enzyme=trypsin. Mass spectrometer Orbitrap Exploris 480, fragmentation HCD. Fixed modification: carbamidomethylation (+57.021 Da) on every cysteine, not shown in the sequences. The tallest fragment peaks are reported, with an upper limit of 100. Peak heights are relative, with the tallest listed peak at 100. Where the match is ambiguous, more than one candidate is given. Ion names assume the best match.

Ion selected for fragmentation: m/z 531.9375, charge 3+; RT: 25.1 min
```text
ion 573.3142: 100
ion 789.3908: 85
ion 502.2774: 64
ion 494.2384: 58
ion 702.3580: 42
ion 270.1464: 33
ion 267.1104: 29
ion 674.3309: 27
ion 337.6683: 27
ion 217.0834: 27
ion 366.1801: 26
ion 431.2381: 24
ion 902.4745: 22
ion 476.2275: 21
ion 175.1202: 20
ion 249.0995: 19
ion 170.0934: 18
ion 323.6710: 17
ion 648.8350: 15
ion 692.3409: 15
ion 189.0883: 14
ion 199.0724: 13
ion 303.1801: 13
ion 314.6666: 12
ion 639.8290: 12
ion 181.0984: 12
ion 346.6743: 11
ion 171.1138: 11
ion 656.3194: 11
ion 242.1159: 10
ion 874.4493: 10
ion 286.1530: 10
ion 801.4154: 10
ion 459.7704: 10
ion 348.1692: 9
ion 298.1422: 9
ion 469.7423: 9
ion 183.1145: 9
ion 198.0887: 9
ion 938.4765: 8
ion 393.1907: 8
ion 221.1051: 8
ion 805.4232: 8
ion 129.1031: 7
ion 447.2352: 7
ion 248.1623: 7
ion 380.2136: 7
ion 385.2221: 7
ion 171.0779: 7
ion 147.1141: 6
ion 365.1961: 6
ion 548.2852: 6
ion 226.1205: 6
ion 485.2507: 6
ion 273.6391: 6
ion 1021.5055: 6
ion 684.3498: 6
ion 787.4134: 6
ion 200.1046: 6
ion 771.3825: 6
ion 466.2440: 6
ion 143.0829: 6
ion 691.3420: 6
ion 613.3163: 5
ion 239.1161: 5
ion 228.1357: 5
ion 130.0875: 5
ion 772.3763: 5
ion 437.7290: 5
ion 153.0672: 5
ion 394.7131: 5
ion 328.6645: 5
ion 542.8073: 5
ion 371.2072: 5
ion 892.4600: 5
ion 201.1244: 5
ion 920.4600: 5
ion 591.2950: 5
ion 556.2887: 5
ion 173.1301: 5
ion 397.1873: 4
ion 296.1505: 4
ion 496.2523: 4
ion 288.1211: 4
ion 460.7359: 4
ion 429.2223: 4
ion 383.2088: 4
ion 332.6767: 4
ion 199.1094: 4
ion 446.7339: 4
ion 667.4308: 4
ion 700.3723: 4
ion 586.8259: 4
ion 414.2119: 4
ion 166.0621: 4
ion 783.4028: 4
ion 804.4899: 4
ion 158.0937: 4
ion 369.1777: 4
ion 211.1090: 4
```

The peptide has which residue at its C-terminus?
Arginine, i.e. R.

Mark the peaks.
175.1202 -> y1, 303.1801 -> y2, 431.2381 -> y3, 502.2774 -> y4, 573.3142 -> y5, 702.3580 -> y6, 789.3908 -> y7, 902.4745 -> y8, 267.1104 -> b2, 366.1801 -> b3, 494.2384 -> b4, 591.2950 -> b5, 296.1505 -> b5²⁺, 692.3409 -> b6, 346.6743 -> b6²⁺, 805.4232 -> b7, 892.4600 -> b8, 446.7339 -> b8²⁺, 1021.5055 -> b9, 158.0937 -> y1-NH3, 286.1530 -> y2-NH3, 414.2119 -> y3-NH3, 485.2507 -> y4-NH3, 556.2887 -> y5-NH3, 684.3498 -> y6-H2O, 771.3825 -> y7-H2O, 249.0995 -> b2-H2O, 348.1692 -> b3-H2O, 476.2275 -> b4-H2O, 674.3309 -> b6-H2O, 337.6683 -> b6-H2O²⁺, 787.4134 -> b7-H2O, 874.4493 -> b8-H2O, 437.7290 -> b8-H2O²⁺, 239.1161 -> a2, 466.2440 -> a4, 143.0829 -> int(AA), 171.1138 -> int(PT-CO), 173.1301 -> int(LS-CO), 181.0984 -> int(PT-H2O), 183.1145 -> int(LS-H2O), 189.0883 -> int(SE-CO), 199.0724 -> int(SE-H2O), 199.1094 -> int(PT), 200.1046 -> int(AQ), 201.1244 -> int(LS), 217.0834 -> int(SE), 226.1205 -> int(QP), 228.1357 -> int(VQ), 288.1211 -> int(SEA), 365.1961 -> int(HVQ)

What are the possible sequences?
EHVQPTLSEAAQQR, high

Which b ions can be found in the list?
b2, b3, b4, b5, b6, b7, b8 and b9.

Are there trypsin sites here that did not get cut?
No.

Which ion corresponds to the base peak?
Peak at m/z 573.3142, assigned y5: the last 5 residues (AAQQR), charge 1+.

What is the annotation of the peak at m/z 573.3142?
Peak m/z 573.3142 -> y5: the last 5 residues (AAQQR), charge 1+.